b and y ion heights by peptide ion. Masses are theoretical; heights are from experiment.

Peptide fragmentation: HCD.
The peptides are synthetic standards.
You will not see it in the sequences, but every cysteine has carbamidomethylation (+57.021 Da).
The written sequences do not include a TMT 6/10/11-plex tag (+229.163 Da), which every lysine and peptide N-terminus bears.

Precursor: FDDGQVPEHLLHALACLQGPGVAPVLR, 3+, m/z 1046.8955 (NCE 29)
(175.1190 33%) y1;
(484.3242 22%) y4;
(492.2656 22%) b2;
(555.3613 22%) y5;
(607.2925 44%) b3;
(627.8013 89%) b9(2+);
(684.3433 89%) b10(2+);
(740.8853 89%) b11(2+);
(792.3726 33%) b5;
(808.5040 33%) y8;
(809.4148 89%) b12(2+);
(829.9616 22%) y16(2+);
(844.9333 78%) b13(2+);
(865.5254 67%) y9;
(891.4410 100%) b6;
(901.4753 56%) b14(2+);
(936.9939 56%) b15(2+);
(993.5840 56%) y10;
(1011.5751 33%) y19(2+);
(1017.0092 22%) b16(2+);
(1073.5513 22%) b17(2+);
(1106.6681 33%) y11;
(1117.5364 44%) b8;
(1124.6228 22%) y21(2+);
(1137.5806 33%) b18(2+);
(1166.0913 22%) b19(2+);
(1254.5952 22%) b9;
(1266.6987 78%) y12;
(1292.6626 11%) b22(2+);
(1337.7358 78%) y13;
(1450.8198 56%) y14;
(1480.7633 22%) b11;
(1482.7838 11%) b26(2+);
(1521.8571 56%) y15;
(1658.9159 44%) y16;
(1772.0000 22%) y17

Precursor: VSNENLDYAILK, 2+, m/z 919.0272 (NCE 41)
(329.2386 86%) b1;
(376.2757 100%) y1;
(416.2707 36%) b2;
(489.3598 60%) y2;
(530.3136 28%) b3;
(602.4438 21%) y3;
(659.3562 31%) b4;
(673.4810 14%) y4;
(773.3991 36%) b5;
(836.5443 15%) y5;
(886.4832 10%) b6;
(951.5712 5%) y6;
(1001.5101 61%) b7;
(1064.6553 2%) y7;
(1164.5735 17%) b8;
(1178.6982 2%) y8;
(1235.6106 15%) b9;
(1348.6946 3%) b10;
(1508.8158 1%) y11

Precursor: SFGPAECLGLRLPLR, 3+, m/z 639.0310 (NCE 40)
(175.1190 100%) y1;
(288.2030 4%) y2;
(317.2022 26%) b1;
(327.7241 1%) y5(2+);
(385.2558 27%) y3;
(412.7769 2%) y7(2+);
(464.2707 16%) b2;
(469.3189 4%) y8(2+);
(498.3398 23%) y4;
(521.2921 90%) b3;
(549.3342 17%) y9(2+);
(613.8555 2%) y10(2+);
(618.3448 3%) b4;
(649.3741 2%) y11(2+);
(689.3820 43%) b5;
(697.9005 10%) y12(2+);
(709.3766 18%) b11(2+);
(726.4112 19%) y13(2+);
(765.9186 3%) b12(2+);
(799.9454 9%) y14(2+);
(814.4450 6%) b13(2+);
(818.4246 44%) b6;
(824.5465 3%) y7;
(870.9871 15%) b14(2+);
(978.4553 12%) b7;
(1091.5393 3%) b8;
(1097.6613 2%) y9;
(1148.5608 6%) b9;
(1261.6448 3%) b10;
(1297.7408 2%) y11

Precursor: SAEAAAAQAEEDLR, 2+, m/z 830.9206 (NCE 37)
(175.1190 24%) y1;
(288.2030 100%) y2;
(317.2022 14%) b1;
(388.2393 10%) b2;
(403.2299 6%) y3;
(517.2819 26%) b3;
(532.2725 7%) y4;
(588.3190 22%) b4;
(659.3562 27%) b5;
(661.3151 2%) y5;
(730.3933 27%) b6;
(732.3522 4%) y6;
(801.4304 17%) b7;
(860.4108 3%) y7;
(929.4890 11%) b8;
(931.4479 6%) y8;
(1000.5261 5%) b9;
(1002.4850 6%) y9;
(1073.5222 7%) y10;
(1129.5687 3%) b10;
(1144.5593 11%) y11;
(1258.6113 2%) b11;
(1273.6019 5%) y12;
(1344.6390 6%) y13;
(1373.6382 9%) b12

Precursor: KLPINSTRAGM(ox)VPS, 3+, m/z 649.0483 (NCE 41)
(106.0499 2%) y1;
(203.1026 100%) y2;
(294.2177 68%) b1(2+);
(350.7597 63%) b2(2+);
(399.2861 10%) b3(2+);
(455.8281 18%) b4(2+);
(512.8496 17%) b5(2+);
(556.3656 14%) b6(2+);
(587.4281 35%) b1;
(606.8895 16%) b7(2+);
(684.9400 4%) b8(2+);
(700.5121 16%) b2;
(748.9693 21%) b10(2+);
(822.4870 4%) b11(2+);
(1496.9313 4%) b10

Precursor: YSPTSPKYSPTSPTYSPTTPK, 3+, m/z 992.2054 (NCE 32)
(376.2757 8%) y1;
(393.2336 30%) b1;
(473.3285 100%) y2;
(480.2656 38%) b2;
(574.3762 15%) y3;
(610.3580 21%) b7(2+);
(654.3558 3%) y10(2+);
(675.4238 4%) y4;
(691.8896 32%) b8(2+);
(735.4056 66%) b9(2+);
(753.4061 9%) y12(2+);
(765.3980 18%) b5;
(772.4766 80%) y5;
(834.4559 27%) b11(2+);
(859.5087 39%) y6;
(877.9719 68%) b12(2+);
(977.0221 23%) b14(2+);
(1022.5720 12%) y7;
(1058.5538 20%) b15(2+);
(1102.0698 49%) b16(2+);
(1105.6091 13%) y16(2+);
(1201.1200 6%) b18(2+);
(1220.6724 26%) y9;
(1248.1753 12%) y19(2+);
(1251.6438 8%) b19(2+);
(1291.6913 11%) y20(2+);
(1307.7045 6%) y10;
(1408.7521 8%) y11;
(1505.8049 9%) y12

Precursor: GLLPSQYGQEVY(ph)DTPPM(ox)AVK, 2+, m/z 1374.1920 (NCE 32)
(287.1917 7%) b1;
(376.2757 48%) y1;
(400.2757 36%) b2;
(475.3441 13%) y2;
(513.3598 100%) b3;
(546.3813 12%) y3;
(610.4125 2%) b4;
(693.4167 1%) y4;
(697.4446 7%) b5;
(790.4694 7%) y5;
(825.5032 11%) b6;
(887.5222 49%) y6;
(988.5665 27%) b7;
(1045.5880 3%) b8;
(1103.5968 5%) y8;
(1118.0157 2%) y17(2+);
(1173.6465 5%) b9;
(1302.6891 7%) b10;
(1346.6265 7%) y9;
(1401.7576 8%) b11;
(1574.7374 2%) y11;
(1644.7872 3%) b12;
(1759.8142 14%) b13;
(1759.8175 3%) y13;
(1860.8618 4%) b14

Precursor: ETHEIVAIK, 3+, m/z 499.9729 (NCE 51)
(299.1633 29%) b3(2+);
(359.2128 65%) b1;
(363.6846 17%) b4(2+);
(376.2757 46%) y1;
(420.2267 1%) b5(2+);
(460.2605 100%) b2;
(489.3598 18%) y2;
(560.3969 19%) y3;
(597.3194 35%) b3;
(659.4653 5%) y4;
(726.3620 10%) b4

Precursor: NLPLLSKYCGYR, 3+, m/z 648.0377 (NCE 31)
(175.1190 35%) y1;
(338.1823 3%) y2;
(344.2131 32%) b1;
(395.2037 5%) y3;
(457.2972 49%) b2;
(538.2814 4%) y6(2+);
(554.3500 2%) b3;
(555.2344 3%) y4;
(581.7975 8%) y7(2+);
(612.9077 25%) b7(2+);
(667.4340 20%) b4;
(694.4393 21%) b8(2+);
(718.2977 7%) y5;
(743.4079 100%) y10(2+);
(774.4547 19%) b9(2+);
(780.5181 9%) b5;
(799.9500 34%) y11(2+);
(802.9654 26%) b10(2+);
(884.4970 43%) b11(2+);
(1075.5557 3%) y6;
(1162.5876 7%) y7;
(1275.6718 3%) y8;
(1485.8086 6%) y10

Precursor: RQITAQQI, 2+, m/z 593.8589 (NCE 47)
(132.1019 35%) y1;
(260.1605 7%) y2;
(364.7345 64%) b4(2+);
(386.2713 100%) b1;
(400.2530 28%) b5(2+);
(464.2823 37%) b6(2+);
(514.3299 21%) b2;
(528.3116 5%) b7(2+);
(627.4139 11%) b3;
(728.4617 27%) b4;
(799.4988 31%) b5;
(927.5573 12%) b6

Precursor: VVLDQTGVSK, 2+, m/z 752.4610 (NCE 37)
(329.2386 100%) b1;
(376.2757 28%) y1;
(428.3070 74%) b2;
(463.3078 54%) y2;
(541.3911 28%) b3;
(562.3762 11%) y3;
(619.3976 37%) y4;
(656.4180 84%) b4;
(720.4453 28%) y5;
(784.4766 21%) b5;
(848.5039 38%) y6;
(885.5243 12%) b6;
(942.5458 17%) b7;
(963.5308 27%) y7;
(1041.6141 13%) b8;
(1076.6149 26%) y8;
(1128.6462 5%) b9;
(1175.6833 24%) y9

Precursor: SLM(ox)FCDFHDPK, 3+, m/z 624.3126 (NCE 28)
(317.2022 2%) b1;
(363.2108 25%) y4(2+);
(376.2757 7%) y1;
(430.2863 2%) b2;
(436.7450 26%) y5(2+);
(473.3285 100%) y2;
(494.2585 2%) y6(2+);
(574.2738 2%) y7(2+);
(577.3217 6%) b3;
(588.3555 27%) y3;
(642.2911 13%) b8(2+);
(647.8080 1%) y8(2+);
(699.8046 39%) b9(2+);
(724.3901 3%) b4;
(725.4144 6%) y4;
(884.4208 1%) b5;
(999.4477 10%) b6;
(1146.5161 6%) b7

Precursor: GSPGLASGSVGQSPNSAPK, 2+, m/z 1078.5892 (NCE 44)
(287.1917 23%) b1;
(374.2237 41%) b2;
(376.2757 22%) y1;
(473.3285 100%) y2;
(528.2979 31%) b4;
(544.3656 10%) y3;
(631.3976 7%) y4;
(641.3820 34%) b5;
(712.4191 21%) b6;
(745.4406 1%) y5;
(799.4511 9%) b7;
(842.4933 10%) y6;
(856.4726 10%) b8;
(929.5254 3%) y7;
(943.5046 21%) b9;
(1042.5730 5%) b10;
(1099.5945 6%) b11;
(1114.6053 2%) y9;
(1227.6531 6%) b12;
(1314.6851 2%) b13